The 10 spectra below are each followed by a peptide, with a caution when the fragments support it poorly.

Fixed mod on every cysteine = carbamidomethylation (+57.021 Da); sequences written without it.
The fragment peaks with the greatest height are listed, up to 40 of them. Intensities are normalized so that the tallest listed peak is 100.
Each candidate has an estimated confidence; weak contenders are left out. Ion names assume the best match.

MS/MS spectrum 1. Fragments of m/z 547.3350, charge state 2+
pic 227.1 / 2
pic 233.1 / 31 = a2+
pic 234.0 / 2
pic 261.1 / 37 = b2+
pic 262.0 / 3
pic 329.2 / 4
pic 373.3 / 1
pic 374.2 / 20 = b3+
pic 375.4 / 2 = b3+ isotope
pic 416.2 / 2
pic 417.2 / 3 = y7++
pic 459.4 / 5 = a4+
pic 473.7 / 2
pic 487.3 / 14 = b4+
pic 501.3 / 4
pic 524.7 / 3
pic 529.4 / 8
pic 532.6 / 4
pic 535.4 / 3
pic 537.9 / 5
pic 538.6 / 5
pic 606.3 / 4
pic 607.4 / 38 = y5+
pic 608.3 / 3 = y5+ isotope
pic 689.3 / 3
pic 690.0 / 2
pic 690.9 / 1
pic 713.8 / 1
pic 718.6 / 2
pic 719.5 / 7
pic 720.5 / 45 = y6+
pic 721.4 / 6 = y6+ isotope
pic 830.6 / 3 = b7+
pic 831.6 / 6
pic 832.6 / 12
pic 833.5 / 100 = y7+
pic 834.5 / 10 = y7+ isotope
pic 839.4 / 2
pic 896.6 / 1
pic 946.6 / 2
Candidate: FLILPDMLK(+4)
Confidence in the match: 0.99

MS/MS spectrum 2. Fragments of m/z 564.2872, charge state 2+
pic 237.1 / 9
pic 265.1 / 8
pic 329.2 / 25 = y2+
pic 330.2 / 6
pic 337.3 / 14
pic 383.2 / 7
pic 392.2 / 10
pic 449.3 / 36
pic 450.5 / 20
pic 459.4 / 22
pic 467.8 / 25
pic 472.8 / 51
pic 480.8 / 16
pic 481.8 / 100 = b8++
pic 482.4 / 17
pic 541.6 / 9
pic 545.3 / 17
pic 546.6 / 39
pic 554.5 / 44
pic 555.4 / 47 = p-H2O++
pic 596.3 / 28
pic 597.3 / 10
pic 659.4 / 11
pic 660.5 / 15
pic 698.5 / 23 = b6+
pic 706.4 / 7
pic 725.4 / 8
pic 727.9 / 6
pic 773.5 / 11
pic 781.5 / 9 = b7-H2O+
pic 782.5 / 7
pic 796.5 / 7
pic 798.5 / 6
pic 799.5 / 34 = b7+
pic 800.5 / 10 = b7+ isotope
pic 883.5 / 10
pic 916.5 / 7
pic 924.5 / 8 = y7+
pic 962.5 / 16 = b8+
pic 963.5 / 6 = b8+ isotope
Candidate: AK(+4)HDELTYF
Confidence in the match: 0.98

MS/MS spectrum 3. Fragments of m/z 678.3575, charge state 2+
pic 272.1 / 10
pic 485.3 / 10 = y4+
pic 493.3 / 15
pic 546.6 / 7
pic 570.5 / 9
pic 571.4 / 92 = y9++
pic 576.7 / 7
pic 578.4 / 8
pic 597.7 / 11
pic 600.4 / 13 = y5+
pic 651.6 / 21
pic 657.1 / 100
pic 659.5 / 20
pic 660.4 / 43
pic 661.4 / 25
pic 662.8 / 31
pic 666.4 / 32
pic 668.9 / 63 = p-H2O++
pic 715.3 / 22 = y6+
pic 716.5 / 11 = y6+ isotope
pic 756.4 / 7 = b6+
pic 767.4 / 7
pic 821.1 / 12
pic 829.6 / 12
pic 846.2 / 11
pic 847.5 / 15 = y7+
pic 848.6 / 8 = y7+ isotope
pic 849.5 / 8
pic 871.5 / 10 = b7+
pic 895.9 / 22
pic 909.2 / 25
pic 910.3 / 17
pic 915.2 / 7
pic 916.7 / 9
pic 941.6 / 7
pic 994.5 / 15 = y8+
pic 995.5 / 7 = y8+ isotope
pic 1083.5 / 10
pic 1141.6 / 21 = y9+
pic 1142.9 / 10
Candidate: TIFFK(+4)DDGNYK(+4)
Confidence in the match: 0.99

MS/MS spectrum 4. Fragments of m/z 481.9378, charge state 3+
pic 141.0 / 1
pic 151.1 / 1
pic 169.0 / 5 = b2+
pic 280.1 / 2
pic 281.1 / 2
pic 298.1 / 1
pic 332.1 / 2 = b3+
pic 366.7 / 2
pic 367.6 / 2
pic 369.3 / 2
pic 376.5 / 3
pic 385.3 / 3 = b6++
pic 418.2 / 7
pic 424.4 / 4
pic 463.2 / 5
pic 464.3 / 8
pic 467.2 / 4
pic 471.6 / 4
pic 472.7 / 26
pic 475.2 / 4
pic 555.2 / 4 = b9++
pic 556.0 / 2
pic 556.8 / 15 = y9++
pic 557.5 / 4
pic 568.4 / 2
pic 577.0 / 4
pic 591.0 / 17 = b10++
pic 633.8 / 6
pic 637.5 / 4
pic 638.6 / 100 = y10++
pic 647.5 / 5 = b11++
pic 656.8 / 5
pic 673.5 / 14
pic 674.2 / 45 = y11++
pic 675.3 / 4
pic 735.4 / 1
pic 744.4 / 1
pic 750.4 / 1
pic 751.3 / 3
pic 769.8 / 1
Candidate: PAYFQR(+6)PENALK(+4)
Confidence in the match: 0.99

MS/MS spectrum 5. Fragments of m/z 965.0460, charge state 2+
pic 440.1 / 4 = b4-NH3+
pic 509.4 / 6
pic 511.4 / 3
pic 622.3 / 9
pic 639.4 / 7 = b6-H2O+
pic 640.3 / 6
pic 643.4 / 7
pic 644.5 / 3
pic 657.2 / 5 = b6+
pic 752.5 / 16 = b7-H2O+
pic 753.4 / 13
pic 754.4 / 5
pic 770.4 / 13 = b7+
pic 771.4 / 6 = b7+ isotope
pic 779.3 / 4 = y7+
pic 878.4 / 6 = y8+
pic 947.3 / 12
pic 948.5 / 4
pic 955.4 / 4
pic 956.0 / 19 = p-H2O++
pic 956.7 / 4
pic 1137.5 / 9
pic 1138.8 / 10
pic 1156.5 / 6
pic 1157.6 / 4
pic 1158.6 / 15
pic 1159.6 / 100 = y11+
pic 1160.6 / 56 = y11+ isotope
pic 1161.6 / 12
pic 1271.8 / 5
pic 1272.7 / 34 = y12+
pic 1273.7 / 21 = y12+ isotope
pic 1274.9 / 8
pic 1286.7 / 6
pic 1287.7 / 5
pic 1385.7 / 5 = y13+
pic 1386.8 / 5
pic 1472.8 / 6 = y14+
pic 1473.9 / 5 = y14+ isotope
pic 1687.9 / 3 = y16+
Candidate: QLSQSLLPAIVELAEDAK(+4)
Confidence in the match: 0.90

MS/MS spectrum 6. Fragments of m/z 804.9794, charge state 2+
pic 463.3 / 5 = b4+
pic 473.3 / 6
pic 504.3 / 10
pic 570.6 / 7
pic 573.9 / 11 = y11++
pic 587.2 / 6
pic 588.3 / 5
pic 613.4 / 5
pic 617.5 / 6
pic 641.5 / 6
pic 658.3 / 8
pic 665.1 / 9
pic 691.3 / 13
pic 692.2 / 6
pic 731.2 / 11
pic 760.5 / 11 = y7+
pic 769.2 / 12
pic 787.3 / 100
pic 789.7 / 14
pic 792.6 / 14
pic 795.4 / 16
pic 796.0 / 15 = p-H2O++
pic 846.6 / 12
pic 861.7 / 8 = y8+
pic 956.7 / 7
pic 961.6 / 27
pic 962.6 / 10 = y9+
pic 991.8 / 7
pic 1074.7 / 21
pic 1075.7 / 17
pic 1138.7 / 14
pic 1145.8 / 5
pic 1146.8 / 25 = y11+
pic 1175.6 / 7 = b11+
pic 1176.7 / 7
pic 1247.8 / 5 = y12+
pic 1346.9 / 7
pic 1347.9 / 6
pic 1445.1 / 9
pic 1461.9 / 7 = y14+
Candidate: FTITPSTTQVVGILK(+4)
Confidence in the match: 0.99

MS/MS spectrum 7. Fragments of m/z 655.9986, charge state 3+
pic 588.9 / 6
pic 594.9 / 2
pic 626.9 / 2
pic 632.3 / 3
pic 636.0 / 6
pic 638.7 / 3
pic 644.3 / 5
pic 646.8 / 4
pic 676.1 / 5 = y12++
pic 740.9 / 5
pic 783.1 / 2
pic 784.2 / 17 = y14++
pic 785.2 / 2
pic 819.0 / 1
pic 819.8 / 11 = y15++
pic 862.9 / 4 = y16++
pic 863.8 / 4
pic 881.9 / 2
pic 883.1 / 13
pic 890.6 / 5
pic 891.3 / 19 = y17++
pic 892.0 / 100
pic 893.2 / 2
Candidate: AIGSASEGAQSSLQEVYHK(+4)
Confidence in the match: 0.90

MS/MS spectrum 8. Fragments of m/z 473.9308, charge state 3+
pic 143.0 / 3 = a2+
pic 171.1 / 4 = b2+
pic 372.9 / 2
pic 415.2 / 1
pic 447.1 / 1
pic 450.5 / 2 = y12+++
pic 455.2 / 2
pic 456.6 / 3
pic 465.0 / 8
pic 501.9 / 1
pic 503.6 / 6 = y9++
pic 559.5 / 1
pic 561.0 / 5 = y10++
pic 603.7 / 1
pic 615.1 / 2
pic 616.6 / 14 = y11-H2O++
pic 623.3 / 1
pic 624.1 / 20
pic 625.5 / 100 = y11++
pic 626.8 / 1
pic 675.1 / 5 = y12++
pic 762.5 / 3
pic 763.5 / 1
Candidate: AVEDIHGLFSLSK(+4)
Confidence in the match: 0.90

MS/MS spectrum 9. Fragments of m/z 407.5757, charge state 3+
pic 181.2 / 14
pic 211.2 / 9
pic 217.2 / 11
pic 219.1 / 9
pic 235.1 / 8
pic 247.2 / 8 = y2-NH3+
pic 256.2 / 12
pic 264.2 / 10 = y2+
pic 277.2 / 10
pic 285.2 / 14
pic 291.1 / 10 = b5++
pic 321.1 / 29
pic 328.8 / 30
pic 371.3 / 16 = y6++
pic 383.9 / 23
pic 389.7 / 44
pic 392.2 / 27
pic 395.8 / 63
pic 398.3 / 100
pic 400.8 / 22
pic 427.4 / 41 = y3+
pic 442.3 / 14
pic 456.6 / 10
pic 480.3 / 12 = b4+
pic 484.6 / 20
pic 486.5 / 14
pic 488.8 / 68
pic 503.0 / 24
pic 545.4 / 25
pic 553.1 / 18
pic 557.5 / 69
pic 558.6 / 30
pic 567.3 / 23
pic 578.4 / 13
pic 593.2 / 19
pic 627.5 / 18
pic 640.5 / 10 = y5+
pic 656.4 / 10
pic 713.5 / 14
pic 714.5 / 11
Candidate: AK(+4)EFTNVYIK(+4)
Confidence in the match: 0.35

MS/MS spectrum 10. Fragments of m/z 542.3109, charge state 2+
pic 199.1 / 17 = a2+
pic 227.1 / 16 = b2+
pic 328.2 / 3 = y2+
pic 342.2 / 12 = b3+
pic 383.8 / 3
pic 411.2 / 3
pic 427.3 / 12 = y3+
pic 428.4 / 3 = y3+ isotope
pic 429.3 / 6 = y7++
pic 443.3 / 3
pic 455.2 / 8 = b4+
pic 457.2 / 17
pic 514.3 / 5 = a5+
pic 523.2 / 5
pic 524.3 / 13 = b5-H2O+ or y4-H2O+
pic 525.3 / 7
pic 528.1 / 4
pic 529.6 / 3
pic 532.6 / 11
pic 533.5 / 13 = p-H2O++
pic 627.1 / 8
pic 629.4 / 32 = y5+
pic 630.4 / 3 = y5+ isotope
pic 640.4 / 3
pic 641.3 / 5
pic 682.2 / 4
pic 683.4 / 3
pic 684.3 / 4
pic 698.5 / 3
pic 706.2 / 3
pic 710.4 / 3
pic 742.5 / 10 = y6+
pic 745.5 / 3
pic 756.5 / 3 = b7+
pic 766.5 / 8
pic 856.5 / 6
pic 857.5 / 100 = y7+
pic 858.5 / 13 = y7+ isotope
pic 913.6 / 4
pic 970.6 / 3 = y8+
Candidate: IIDISDVFR(+6)
Confidence in the match: 0.99

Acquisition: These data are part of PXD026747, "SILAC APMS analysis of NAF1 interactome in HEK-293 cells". Biological source: Homo sapiens. The protease used was trypsin. Instrument for these spectra: LTQ Orbitrap Elite. Expect fragment mass errors of up to 0.5 m/z.